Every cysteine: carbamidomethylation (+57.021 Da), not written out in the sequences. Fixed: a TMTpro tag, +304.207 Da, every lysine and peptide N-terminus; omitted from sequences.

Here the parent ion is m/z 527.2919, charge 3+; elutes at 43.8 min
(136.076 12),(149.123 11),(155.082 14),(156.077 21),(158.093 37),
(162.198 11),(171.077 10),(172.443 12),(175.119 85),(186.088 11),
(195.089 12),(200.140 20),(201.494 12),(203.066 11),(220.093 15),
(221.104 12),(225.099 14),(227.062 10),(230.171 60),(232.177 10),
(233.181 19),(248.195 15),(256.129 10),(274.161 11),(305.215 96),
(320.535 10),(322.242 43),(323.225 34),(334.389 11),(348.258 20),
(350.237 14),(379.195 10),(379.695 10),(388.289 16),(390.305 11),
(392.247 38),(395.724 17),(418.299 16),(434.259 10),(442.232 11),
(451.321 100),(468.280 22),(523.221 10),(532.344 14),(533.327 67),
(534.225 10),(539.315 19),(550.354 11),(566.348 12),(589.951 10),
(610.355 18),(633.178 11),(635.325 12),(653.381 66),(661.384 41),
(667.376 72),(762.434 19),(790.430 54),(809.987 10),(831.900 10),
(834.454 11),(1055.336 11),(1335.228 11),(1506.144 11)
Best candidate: LDQEHSDK (high, 99%)
Modifications: only the fixed ones
Calculated monoisotopic mass: 1578.8499 Da
Explained intensity: 34%
Bonds covered: 7 of 7
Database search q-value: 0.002
Protein match: Homeobox containing 1 (Hmbox1, A0A8I5Y5F7)
Taxon: Rattus norvegicus
Observed mass: 1578.854 Da
Residues the ladder does not order: none
Annotated peaks: 305.22 is cleaved tag; 390.31 is a1; 395.72 is y4^2; 418.30 is b1; 451.32 is y1; 533.33 is b2; 566.35 is y2; 653.38 is y3; 661.38 is b3; 762.43 is a4; 790.43 is b4

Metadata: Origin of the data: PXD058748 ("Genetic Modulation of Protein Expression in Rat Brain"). The biological material was derived from Rattus norvegicus. Experimental condition: material: whole brain. The peptides come from proteins digested with trypsin. The mass spectrometer used was Orbitrap Fusion, with HCD as the fragmentation method.